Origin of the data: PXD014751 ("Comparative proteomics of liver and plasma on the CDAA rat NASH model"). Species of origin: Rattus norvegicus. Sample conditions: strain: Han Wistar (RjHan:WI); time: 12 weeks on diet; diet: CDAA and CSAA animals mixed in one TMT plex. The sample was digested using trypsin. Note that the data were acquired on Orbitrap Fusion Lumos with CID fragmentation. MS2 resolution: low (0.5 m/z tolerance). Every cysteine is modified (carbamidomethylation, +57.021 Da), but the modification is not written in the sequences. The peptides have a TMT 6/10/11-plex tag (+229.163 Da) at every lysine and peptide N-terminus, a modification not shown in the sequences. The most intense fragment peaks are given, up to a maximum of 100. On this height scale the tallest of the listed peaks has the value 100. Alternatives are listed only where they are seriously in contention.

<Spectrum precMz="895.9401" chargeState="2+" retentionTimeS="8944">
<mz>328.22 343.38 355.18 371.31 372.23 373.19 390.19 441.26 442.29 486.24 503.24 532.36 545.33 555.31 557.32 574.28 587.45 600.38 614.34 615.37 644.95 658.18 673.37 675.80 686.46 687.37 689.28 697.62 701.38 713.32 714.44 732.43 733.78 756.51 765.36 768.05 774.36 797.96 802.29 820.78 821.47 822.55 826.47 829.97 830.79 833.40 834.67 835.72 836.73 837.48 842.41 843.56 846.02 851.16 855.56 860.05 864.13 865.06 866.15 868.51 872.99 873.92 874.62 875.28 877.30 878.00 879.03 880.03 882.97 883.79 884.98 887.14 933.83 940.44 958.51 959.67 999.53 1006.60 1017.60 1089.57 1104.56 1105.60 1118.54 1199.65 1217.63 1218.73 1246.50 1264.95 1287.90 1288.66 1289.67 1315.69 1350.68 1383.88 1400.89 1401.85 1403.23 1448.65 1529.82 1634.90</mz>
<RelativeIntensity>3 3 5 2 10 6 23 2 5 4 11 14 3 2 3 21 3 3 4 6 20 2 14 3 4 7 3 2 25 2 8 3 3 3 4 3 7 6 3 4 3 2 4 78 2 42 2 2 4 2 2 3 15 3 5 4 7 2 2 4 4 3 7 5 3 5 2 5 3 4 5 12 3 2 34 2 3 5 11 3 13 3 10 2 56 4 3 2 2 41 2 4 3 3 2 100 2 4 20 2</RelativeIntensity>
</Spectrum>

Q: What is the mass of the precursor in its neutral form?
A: Taking the proton mass 1.00728 off the m/z and then multiplying by 2 gives 1789.866 Da.

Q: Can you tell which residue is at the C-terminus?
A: Asparagine (N).

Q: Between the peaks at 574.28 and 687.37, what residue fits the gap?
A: The gap is 113.09, which matches leucine or isoleucine (L/I), residue mass 113.08.

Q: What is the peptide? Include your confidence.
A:
* ISDQCPSSLAIQEN (0.99)

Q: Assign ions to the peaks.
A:
| m/z | ion |
|---|---|
| 343.38 | b1 |
| 372.23 | y3-H2O |
| 390.19 | y3 |
| 486.24 | y4-NH3 |
| 503.24 | y4 |
| 545.33 | b3 |
| 557.32 | y5-NH3 |
| 574.28 | y5 |
| 673.37 | b4 |
| 687.37 | y6 |
| 756.51 | y7-H2O |
| 774.36 | y7 |
| 833.40 | b5 |
| 887.14 | p-H2O(2+) |
| 940.44 | y9-H2O |
| 958.51 | y9 |
| 959.67 | y9 M+1 |
| 999.53 | b7-H2O |
| 1017.60 | b7 |
| 1104.56 | b8 |
| 1105.60 | b8 M+1 |
| 1118.54 | y10 |
| 1199.65 | b9-H2O |
| 1217.63 | b9 |
| 1218.73 | b9 M+1 |
| 1246.50 | y11 |
| 1288.66 | b10 |
| 1289.67 | b10 M+1 |
| 1401.85 | b11 |
| 1448.65 | y13 |
| 1529.82 | b12 |

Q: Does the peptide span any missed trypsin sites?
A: The peptide contains none.

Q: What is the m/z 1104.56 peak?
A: Ion: b8. m/z: 1104.56. Corresponds to the first 8 residues (ISDQCPSS), charge 1+.

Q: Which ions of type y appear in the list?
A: y3, y4, y5, y6, y7, y9, y10, y11 and y13.

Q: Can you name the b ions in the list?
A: b1, b3, b4, b5, b7, b8, b9, b10, b11 and b12.